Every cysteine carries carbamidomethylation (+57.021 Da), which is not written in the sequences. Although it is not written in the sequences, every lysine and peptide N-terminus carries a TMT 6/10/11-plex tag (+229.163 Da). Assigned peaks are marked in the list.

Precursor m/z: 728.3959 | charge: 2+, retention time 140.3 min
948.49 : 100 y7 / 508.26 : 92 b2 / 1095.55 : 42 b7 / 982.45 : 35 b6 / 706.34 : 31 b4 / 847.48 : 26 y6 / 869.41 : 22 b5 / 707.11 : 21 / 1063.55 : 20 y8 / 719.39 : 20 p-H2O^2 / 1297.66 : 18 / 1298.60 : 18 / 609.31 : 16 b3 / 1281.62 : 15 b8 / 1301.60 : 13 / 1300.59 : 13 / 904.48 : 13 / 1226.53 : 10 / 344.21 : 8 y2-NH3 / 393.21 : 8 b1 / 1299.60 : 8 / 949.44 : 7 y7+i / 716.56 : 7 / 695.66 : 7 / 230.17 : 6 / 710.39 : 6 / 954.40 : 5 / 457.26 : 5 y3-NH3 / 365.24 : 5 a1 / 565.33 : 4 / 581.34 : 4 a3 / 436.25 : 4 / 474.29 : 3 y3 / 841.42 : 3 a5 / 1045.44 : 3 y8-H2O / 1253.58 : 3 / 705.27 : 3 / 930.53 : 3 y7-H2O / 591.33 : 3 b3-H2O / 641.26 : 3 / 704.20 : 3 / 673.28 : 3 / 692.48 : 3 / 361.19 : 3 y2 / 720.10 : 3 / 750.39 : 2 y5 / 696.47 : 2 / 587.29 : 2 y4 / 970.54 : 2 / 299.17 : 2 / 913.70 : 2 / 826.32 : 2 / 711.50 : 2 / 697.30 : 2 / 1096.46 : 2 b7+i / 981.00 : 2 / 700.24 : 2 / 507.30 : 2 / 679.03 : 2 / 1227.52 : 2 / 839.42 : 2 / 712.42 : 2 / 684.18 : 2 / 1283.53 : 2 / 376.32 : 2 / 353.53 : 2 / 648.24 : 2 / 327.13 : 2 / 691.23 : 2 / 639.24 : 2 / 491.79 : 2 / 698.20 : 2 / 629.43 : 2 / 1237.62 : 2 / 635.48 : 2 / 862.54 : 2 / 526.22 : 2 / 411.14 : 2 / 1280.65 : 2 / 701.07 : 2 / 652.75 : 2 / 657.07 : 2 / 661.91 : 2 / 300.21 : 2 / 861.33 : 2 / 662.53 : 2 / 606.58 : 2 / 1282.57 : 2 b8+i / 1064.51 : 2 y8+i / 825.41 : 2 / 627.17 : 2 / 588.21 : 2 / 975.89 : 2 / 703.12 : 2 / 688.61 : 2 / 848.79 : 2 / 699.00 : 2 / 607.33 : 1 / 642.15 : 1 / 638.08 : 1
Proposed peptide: YDTPYIIWR, very high
Elemental formula: C68[13C]4H103N14[15N]O17
Calculated mass: 1454.7761 Da
Precursor mass error: +0.8 ppm
Explained intensity: 65%
Cleavages seen: 8 of 8
Protein match: GRAM domain-containing protein 4 (GRAMD4, Q6IC98)
Organism: Homo sapiens
Measured neutral mass: 1454.777 Da

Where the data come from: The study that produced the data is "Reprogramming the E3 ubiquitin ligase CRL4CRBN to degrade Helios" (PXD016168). The sample is from Homo sapiens. Conditions of this sample: run type: fraction series; strain: Jurkat; material: cells; health: T-cell acute lymphoblastic leukemia cell line; time: 4 hours; tmt channels: vehicle (DMSO) x3, ALV1 1 µM, ALV2 1 µM; fraction: 2. The peptides come from proteins digested with trypsin. The fragmentation method was CID, and the measurements were made on Orbitrap Fusion Lumos. Expect fragment mass errors of up to 0.5 m/z.